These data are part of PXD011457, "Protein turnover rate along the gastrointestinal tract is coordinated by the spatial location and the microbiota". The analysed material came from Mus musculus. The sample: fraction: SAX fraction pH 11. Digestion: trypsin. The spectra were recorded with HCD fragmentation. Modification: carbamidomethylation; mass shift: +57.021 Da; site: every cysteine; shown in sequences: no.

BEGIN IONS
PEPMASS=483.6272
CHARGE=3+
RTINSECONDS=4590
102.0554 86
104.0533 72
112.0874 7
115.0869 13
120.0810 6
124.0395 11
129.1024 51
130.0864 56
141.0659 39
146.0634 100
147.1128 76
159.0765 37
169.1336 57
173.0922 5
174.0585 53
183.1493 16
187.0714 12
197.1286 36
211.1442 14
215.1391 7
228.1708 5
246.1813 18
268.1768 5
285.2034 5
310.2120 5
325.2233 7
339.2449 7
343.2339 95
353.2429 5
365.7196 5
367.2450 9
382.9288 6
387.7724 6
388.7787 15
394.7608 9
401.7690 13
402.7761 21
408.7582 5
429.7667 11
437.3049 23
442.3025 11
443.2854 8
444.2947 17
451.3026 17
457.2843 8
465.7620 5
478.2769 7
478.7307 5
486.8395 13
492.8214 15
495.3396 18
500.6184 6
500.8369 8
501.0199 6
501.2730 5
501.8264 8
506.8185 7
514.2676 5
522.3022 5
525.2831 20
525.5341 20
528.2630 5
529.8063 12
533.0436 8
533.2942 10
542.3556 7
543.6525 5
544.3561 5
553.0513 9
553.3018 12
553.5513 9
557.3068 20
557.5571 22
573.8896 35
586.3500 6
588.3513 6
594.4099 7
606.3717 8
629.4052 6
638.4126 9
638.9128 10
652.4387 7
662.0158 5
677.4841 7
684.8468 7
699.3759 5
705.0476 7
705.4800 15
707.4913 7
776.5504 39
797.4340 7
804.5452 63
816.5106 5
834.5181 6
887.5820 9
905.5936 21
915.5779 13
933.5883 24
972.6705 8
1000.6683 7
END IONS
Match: [+42.0106]-MEPLRKPLVPVK
Estimated probability: 99%
Monoisotopic mass: 1447.8585 Da
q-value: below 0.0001
Residues whose order the peaks leave open: P3-K6, P7-L8
Assigned peaks:
- y1, 147.1128
- y2, 246.1813
- y3, 343.2339
- y4, 442.3025
- y6, 652.4387
- y10^2, 573.8896
- y10^3, 382.9288
- y11^2, 638.4126
- b1, 174.0585
- b6, 797.4340
- y1-H2O, 129.1024
- y1-NH3, 130.0864
- y2-H2O, 228.1708
- y3-H2O, 325.2233
- y11-H2O^2, 629.4052
- a1, 146.0634
- int(PLV), 310.2120
- int(PLR), 367.2450
- int(PLRK), 495.3396
- int(PLRKPL), 705.4800
- imm E, 102.0554
- imm M, 104.0533
- imm R-NH3, 112.0874
- y11^2 M+1, 638.9128